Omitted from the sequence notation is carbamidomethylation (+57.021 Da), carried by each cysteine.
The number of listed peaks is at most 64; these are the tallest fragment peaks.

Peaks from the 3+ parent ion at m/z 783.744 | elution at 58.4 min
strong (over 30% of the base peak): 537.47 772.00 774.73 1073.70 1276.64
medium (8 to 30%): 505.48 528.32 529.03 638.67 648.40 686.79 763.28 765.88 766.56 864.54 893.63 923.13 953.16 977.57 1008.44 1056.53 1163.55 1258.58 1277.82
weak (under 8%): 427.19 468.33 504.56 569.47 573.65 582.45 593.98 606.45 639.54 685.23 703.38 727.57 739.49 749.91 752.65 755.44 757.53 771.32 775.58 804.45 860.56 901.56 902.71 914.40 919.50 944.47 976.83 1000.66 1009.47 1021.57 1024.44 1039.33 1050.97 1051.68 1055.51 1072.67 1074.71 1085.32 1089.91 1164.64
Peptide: TETITGFQVDAIPANGQTPVQR[Label:13C(6)]
Estimated confidence: 90%
Close rivals: none in contention
Monoisotopic mass: 2348.2068 Da
Cleavages seen: 7 of 21
Species: Mus musculus
Annotation: {"b4-H2O": 427.19, "y4": 505.48, "b5-H2O": 528.32, "y10^2+": 537.47, "b11^2+": 582.45, "y11^2+": 593.98, "y5": 606.45, "b12^2+": 638.67, "y13^2+": 686.79, "b8-H2O": 860.56, "y17-H2O^2+": 893.63, "b18^2+": 923.13, "y18^2+": 953.16, "b9": 977.57, "y10-NH3": 1056.53, "y10": 1073.70, "y10 isotope": 1074.71, "b21^2+": 1085.32, "b11": 1163.55, "b11 isotope": 1164.64, "b12": 1276.64, "b12 isotope": 1277.82}

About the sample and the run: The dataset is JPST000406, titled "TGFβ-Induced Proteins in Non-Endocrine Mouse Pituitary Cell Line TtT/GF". Sample species: Mus musculus. Conditions of this sample: strain: TtT/GF; material: cultured cells; silac mix: vehicle (light) and TGFβ (heavy); fraction: fraction 3. Protein digestion was performed with trypsin. Instrument = LTQ Orbitrap. Fragment m/z values are accurate only to about 0.5.